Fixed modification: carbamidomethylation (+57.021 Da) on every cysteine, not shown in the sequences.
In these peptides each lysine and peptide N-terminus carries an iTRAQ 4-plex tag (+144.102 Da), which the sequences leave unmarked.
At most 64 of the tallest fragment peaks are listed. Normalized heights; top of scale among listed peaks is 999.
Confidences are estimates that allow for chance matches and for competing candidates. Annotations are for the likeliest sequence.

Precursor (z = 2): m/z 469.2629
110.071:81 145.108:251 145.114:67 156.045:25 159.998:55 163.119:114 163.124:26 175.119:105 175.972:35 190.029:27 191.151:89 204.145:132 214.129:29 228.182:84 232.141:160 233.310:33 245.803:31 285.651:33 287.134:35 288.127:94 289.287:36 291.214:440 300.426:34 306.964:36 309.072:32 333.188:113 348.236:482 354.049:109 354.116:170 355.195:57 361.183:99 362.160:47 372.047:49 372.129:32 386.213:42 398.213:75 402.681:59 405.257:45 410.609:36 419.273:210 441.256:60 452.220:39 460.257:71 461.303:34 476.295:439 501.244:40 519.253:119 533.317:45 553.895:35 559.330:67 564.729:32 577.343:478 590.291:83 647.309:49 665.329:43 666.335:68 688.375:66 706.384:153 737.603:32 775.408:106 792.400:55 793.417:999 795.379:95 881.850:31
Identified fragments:
348.236: y2
577.343: y5
291.214: y1
476.295: y4
145.108: whole tag
419.273: y3
232.141: b1
706.384: y6
204.145: a1
519.253: b4
333.188: a2
361.183: b2
590.291: b5
460.257: p-H2O^2+
559.330: y5-H2O
688.375: y6-H2O
647.309: b6
501.244: b4-H2O
287.134: internal TGAG
Putative peptide: SETGAGK
Certainty: 0.99
Modified residues: only the fixed ones
Error: -0.8 ppm
Share of listed intensity explained: 50%
Neutral mass: 936.511 Da
Specificity: one end was not made by the enzyme
Stretches of unproven order: none

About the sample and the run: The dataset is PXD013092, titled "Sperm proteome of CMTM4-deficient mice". The sample was prepared from Mus musculus. Experimental condition: material: sperm; itraq mix: Cmtm4 knockout and wild type. Peptides were generated by digestion with trypsin. Mass spectrometer used: Q Exactive.